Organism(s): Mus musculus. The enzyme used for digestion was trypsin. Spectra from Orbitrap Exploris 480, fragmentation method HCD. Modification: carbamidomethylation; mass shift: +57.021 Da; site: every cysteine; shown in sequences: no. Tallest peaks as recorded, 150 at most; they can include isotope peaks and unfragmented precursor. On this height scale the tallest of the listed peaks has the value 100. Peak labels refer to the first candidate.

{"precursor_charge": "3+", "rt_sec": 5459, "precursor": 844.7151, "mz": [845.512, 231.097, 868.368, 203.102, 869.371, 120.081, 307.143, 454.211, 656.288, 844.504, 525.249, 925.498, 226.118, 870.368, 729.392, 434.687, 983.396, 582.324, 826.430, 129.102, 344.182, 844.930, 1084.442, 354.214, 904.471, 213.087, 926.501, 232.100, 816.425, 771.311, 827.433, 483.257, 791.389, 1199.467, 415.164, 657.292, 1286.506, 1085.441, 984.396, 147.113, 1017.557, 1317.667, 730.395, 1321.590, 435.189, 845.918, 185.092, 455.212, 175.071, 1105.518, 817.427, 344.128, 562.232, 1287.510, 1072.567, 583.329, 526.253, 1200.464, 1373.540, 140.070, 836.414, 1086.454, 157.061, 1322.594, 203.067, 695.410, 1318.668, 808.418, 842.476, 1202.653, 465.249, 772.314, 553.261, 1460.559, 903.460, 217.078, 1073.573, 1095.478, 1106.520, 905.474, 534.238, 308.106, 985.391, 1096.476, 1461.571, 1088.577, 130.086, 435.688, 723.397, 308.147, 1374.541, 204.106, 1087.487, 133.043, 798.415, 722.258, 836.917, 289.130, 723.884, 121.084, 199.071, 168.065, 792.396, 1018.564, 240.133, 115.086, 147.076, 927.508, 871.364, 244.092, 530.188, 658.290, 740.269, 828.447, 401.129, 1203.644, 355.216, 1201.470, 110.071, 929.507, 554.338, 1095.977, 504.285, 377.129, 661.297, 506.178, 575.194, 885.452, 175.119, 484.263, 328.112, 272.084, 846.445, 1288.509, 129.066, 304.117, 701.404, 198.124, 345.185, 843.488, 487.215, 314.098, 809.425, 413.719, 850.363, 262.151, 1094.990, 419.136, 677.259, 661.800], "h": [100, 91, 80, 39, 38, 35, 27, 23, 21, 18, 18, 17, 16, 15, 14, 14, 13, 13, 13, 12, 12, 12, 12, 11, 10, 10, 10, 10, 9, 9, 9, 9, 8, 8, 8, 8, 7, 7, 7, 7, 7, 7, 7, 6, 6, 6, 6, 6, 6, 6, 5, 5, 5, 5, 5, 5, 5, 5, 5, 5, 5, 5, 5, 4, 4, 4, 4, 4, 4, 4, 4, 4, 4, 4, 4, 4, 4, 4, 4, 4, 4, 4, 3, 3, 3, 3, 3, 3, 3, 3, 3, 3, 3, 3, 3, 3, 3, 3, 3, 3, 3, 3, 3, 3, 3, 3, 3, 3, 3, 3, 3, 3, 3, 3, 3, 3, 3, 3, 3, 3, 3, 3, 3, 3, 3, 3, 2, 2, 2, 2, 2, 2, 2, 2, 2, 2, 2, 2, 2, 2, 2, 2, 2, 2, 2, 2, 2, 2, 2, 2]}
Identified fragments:
120.081	imm(F)
121.084	imm(F) isotope
129.102	y1-18
130.086	y1-17
133.043	imm(C(cam))
147.076	internal SS-28
147.113	y1
157.061	internal SS-18
175.071	internal SS
198.124	internal PQ-28
203.067	internal SD
203.102	a2
204.106	a2 isotope
213.087	b2-18
226.118	internal PQ
231.097	b2
232.100	b2 isotope
289.130	y2-18
307.143	y2
308.106	internal FC
308.147	y2 isotope
328.112	internal DPD
344.128	internal PDM
344.182	b3
345.185	b3 isotope
354.214	internal PQK
355.216	internal PQK isotope
377.129	internal SSSD
413.719	b7^2+
415.164	internal PDMA
434.687	y7^2+
435.189	y7^2+ isotope
435.688	y7^2+ 2nd isotope
454.211	y3
455.212	y3 isotope
483.257	internal PQKE
484.263	internal PQKE isotope
504.285	internal KEVF
525.249	y4
526.253	y4 isotope
562.232	internal PDMAF
582.324	internal PQKEV
583.329	internal PQKEV isotope
656.288	y5
657.292	y5 isotope
658.290	y5 2nd isotope
722.258	internal PDMAFC
729.392	internal PQKEVF
730.395	internal PQKEVF isotope
771.311	y6
772.314	y6 isotope
808.418	b7-18
809.425	b7-18 isotope
826.430	b7
827.433	b7 isotope
850.363	y7-18
868.368	y7
869.371	y7 isotope
870.368	y7 2nd isotope
871.364	y7 3rd isotope
925.498	b8
926.501	b8 isotope
927.508	b8 2nd isotope
983.396	y8
984.396	y8 isotope
985.391	y8 2nd isotope
1072.567	b9
1073.573	b9 isotope
1084.442	y9
1085.441	y9 isotope
1199.467	y10
1200.464	y10 isotope
1201.470	y10 2nd isotope
1286.506	y11
1287.510	y11 isotope
1288.509	y11 2nd isotope
1373.540	y12
1374.541	y12 isotope
1460.559	y13
1461.571	y13 isotope
Plausible peptides:
- TELPQKEVFSSSDTDPDMAFCK (99%)
Modifications: only the fixed ones
Formula: C108H166N26O40S2
Calculated monoisotopic mass: 2531.1196 Da
Cleavages seen: 17 of 21
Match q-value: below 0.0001
Protein's organism: Mus musculus
Measured neutral mass: 2531.123 Da
Likely interfering peptide: NEKDNALLSAIEESR [z=2] - y1 175.119, b2 244.092, y2 262.151, b4 487.215, y7 791.389, y8 904.471, y9 1017.557, y12 1317.667